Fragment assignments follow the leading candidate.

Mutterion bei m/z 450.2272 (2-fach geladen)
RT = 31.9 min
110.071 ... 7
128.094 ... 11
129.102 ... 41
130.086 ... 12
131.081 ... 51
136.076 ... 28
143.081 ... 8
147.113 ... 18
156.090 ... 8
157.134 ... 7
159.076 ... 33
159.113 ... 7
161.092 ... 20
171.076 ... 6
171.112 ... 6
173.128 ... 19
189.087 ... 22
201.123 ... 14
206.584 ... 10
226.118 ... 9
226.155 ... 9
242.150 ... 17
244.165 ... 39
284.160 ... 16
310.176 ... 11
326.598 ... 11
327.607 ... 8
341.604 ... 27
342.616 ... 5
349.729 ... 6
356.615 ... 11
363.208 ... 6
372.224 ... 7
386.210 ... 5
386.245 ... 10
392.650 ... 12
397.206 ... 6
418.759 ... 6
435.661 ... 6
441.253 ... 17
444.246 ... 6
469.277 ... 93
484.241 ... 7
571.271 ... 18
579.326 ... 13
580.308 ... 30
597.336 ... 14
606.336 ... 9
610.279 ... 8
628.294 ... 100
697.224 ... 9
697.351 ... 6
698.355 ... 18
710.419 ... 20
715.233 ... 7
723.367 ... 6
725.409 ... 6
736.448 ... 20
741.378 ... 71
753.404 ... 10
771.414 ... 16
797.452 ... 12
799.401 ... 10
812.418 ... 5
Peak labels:
m/z 147.113: y1
m/z 310.176: y2
m/z 397.206: y3
m/z 484.241: y4
m/z 571.271: y5
m/z 628.294: y6
m/z 741.378: y7
m/z 812.418: y8
m/z 159.076: b2
m/z 129.102: y1-18
m/z 130.086: y1-17
m/z 610.279: y6-18
m/z 723.367: y7-18
m/z 131.081: a2
m/z 244.165: a3
m/z 242.150: internal ALG
m/z 136.076: imm(Y)
ID: SALGSSSYK (prob. 0.99)
Mods: none; Molecular formula: C38H62N10O15; Theoretical neutral mass: 898.4396 Da; Precursor error: +0.3 ppm
Probable second peptide in the scan: TSIQPGAPK/2 at m/z 449.75, with b2 189.087, y4 372.224, y5 469.277, y6 597.336, y7 710.419, y8 797.452

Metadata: Taxon: Homo sapiens. Sample details: extract: HLA-I bound peptides (immunoprecipitation). Prep note: protease digestion skipped. Which instrument and fragmentation? Orbitrap Fusion Lumos and HCD.